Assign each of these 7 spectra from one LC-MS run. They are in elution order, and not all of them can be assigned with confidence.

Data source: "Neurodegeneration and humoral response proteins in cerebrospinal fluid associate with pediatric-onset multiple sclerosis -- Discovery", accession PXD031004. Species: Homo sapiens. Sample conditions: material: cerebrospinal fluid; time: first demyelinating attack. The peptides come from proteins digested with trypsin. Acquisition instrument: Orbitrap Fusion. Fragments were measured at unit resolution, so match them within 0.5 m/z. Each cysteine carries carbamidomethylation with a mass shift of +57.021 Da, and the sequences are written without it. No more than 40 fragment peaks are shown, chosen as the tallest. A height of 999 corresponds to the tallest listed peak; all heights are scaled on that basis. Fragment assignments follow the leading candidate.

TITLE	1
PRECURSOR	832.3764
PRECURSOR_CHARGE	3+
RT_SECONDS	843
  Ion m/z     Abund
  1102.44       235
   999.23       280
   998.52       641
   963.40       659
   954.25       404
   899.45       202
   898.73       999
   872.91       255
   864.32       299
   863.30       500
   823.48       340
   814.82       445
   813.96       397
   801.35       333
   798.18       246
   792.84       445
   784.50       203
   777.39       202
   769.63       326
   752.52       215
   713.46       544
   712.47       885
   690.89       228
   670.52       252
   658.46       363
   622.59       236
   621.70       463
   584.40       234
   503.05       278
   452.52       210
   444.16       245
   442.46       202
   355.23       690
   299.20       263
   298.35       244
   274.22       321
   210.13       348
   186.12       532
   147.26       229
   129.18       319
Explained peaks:
m/z 712.47: y15^2+
m/z 769.63: y16^2+
m/z 798.18: y17^2+
m/z 863.30: y18^2+
m/z 898.73: y19^2+
m/z 963.40: y20^2+
m/z 998.52: y21^2+
Shortlist: {"GEAGGQAEAEGDAPGPRGEAGGQAEAR": "90%"}
Calculated mass: 2494.1069 Da
Explained intensity: 29%
Protein match: Cell growth regulator with EF hand domain protein 1 (CGREF1, Q99674)
Neutral mass: 2494.107 Da

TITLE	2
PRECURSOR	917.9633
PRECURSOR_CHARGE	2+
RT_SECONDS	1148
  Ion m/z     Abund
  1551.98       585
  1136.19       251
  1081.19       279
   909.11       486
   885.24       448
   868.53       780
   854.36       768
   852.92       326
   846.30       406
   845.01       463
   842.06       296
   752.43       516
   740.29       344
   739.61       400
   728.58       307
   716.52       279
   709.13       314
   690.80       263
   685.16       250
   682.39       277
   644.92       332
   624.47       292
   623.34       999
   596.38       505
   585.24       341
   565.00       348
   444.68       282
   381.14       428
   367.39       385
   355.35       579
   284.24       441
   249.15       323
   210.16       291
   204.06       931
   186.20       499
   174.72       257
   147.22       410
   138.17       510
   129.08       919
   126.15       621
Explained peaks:
m/z 147.22: y1
m/z 284.24: y2
m/z 885.24: y8
m/z 854.36: y15^2+
m/z 355.35: b3
m/z 585.24: b5
m/z 1551.98: b14
m/z 129.08: y1-H2O
m/z 845.01: b15^2+ or y15-H2O^2+
m/z 909.11: precursor-H2O^2+
Shortlist: {"KLIDDYDSTKSGLDHK": "90%"}
Calculated mass: 1833.9109 Da
Explained intensity: 31%
Protein match: Secretogranin-3 (SCG3, Q8WXD2)
Neutral mass: 1833.912 Da

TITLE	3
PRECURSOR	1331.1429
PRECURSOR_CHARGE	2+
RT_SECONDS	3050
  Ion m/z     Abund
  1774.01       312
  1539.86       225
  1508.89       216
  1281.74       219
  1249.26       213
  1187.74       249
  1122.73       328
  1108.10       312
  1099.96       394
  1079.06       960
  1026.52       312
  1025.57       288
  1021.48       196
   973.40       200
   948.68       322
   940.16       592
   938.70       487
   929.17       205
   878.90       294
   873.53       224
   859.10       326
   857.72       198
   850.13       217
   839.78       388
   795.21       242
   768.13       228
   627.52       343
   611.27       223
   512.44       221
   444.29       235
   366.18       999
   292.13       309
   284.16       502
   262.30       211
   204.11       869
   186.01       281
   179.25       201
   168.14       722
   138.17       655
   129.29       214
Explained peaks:
m/z 284.16: y2
m/z 611.27: y5
m/z 1122.73: y10
m/z 1508.89: y14
m/z 1774.01: y16
m/z 1539.86: b14
m/z 129.29: y1-H2O
m/z 1025.57: y9 or b9
Shortlist: {"FQDDPDGLHQLDGTPLTAEDIVHK": "90%"}
Calculated mass: 2660.2718 Da
Explained intensity: 16%
Protein match: Secretogranin-3 (SCG3, Q8WXD2)
Neutral mass: 2660.271 Da

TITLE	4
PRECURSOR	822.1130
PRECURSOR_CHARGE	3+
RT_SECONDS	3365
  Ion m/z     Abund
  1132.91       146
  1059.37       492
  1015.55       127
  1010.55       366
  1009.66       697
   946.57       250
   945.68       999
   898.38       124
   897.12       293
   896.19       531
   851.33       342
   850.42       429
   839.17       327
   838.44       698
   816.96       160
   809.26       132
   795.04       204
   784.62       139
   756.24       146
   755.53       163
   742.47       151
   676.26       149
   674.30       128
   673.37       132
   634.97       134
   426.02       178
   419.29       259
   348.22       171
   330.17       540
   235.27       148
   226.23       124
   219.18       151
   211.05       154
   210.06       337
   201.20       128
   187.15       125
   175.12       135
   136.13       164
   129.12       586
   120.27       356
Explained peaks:
m/z 175.12: y1
m/z 850.42: y7
m/z 426.02: y7^2+
m/z 795.04: y13^2+
m/z 838.44: y14^2+
m/z 896.19: y15^2+
m/z 945.68: y16^2+
m/z 1009.66: y17^2+
m/z 673.37: y17^3+
m/z 1059.37: y18^2+
m/z 1132.91: y19^2+
m/z 755.53: y19^3+
m/z 784.62: y20^3+
m/z 201.20: b2
m/z 348.22: b3
m/z 330.17: b3-H2O
m/z 742.47: b13-H2O^2+
m/z 419.29: a4
m/z 120.27: immonium F
Shortlist: {"LSFVKVDSHFRQGIPFFGQVR": "90%"}
Calculated mass: 2463.3175 Da
Explained intensity: 59%
Protein match: Alpha-2-macroglobulin (A2M, P01023)
Neutral mass: 2463.317 Da

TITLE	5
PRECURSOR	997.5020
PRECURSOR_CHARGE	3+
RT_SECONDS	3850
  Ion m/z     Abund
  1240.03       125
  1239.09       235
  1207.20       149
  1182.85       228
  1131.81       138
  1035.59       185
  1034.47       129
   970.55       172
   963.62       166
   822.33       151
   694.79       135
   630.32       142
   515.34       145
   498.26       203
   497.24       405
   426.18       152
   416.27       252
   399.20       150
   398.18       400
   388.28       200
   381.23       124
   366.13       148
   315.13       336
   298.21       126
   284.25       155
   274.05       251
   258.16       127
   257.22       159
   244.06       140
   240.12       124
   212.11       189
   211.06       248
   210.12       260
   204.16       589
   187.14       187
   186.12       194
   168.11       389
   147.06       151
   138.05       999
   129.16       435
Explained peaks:
m/z 147.06: y1
m/z 138.05: y2^2+
m/z 388.28: y3
m/z 963.62: y8
m/z 1034.47: y9
m/z 1131.81: y19^2+
m/z 1239.09: y21^2+
m/z 315.13: b3
m/z 416.27: b4
m/z 515.34: b5
m/z 129.16: y1-H2O
m/z 257.22: y2-H2O
m/z 298.21: b3-NH3
m/z 398.18: b4-H2O
m/z 497.24: b5-H2O
Shortlist: {"ADQTVLTEDEKKELENLAAM(+15.99)DLELQK": "90%"}
Calculated mass: 2989.4802 Da
Explained intensity: 47%
Protein match: Secretogranin-1 (CHGB, P05060)
Neutral mass: 2989.484 Da

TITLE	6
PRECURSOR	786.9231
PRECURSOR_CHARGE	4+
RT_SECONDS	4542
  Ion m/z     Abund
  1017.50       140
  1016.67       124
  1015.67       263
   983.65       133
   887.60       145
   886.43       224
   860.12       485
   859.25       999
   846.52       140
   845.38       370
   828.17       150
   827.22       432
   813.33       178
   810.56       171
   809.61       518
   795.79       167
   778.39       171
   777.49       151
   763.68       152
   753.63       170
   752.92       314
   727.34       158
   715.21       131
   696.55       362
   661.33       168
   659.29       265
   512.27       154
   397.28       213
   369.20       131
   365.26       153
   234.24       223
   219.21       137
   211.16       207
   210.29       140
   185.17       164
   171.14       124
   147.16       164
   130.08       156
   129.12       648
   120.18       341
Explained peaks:
m/z 147.16: y1
m/z 234.24: y2
m/z 365.26: y3
m/z 512.27: y4
m/z 659.29: y5
m/z 886.43: y7
m/z 696.55: b11^2+
m/z 752.92: b12^2+
m/z 809.61: b13^2+
m/z 859.25: b14^2+
m/z 1015.67: b17^2+
m/z 129.12: y1-H2O
m/z 120.18: immonium F
Shortlist: {"TIVRFNRPFLM(+15.99)IIVPTDTQNIFFMSK": "90%"}
Calculated mass: 3143.6664 Da
Explained intensity: 48%
Protein match: Alpha-1-antichymotrypsin (SERPINA3, P01011)
Neutral mass: 3143.663 Da

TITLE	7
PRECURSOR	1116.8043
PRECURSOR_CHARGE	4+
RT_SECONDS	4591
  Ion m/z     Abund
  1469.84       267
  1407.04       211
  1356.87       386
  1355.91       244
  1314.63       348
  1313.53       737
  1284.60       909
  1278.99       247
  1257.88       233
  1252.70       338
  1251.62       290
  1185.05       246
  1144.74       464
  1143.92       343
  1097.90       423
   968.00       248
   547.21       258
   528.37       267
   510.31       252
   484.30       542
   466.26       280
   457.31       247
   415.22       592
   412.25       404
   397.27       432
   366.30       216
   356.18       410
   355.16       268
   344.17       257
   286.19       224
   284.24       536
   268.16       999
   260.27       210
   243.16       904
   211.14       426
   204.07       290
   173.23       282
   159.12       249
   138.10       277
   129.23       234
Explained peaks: nothing assigned
Shortlist: none found
Neutral mass: 4463.188 Da